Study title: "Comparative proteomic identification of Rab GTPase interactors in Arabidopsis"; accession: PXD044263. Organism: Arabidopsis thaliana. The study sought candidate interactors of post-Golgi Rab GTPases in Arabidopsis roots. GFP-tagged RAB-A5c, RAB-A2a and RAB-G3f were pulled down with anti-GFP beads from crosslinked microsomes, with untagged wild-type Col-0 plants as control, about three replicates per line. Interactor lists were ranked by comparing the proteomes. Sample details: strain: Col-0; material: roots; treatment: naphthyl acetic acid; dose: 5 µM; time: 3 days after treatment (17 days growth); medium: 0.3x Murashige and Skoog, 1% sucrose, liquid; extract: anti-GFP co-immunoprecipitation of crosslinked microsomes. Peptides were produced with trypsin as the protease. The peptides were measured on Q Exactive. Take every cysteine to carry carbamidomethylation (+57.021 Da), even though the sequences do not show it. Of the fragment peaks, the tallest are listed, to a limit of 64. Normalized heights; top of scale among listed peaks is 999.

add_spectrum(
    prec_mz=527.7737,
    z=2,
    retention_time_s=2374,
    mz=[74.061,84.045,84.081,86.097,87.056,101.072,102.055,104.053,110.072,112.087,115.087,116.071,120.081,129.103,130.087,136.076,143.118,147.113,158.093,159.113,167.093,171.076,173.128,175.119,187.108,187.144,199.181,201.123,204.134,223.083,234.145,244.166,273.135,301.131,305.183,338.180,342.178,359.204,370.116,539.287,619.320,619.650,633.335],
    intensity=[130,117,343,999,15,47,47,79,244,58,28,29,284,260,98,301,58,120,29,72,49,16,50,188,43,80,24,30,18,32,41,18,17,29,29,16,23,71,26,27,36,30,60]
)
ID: VSTDLSFASK
Probability correct: 98%
Modified residues: none; Calculated mass: 1053.5342 Da; Precursor mass error: -1.3 ppm; Share of listed intensity explained: 57%; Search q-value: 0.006; Residues whose order the peaks leave open: V1-S2, T3-L5, S6-F7
Identified fragments:
- y1+, 147.113
- y2+, 234.145
- y3+, 305.183
- y5+, 539.287
- b2+, 187.108
- y1-H2O+, 129.103
- y1-NH3+, 130.087
- a2+, 159.113
- imm T, 74.061
- imm K-NH3, 84.081
- imm L/I, 86.097
- imm F, 120.081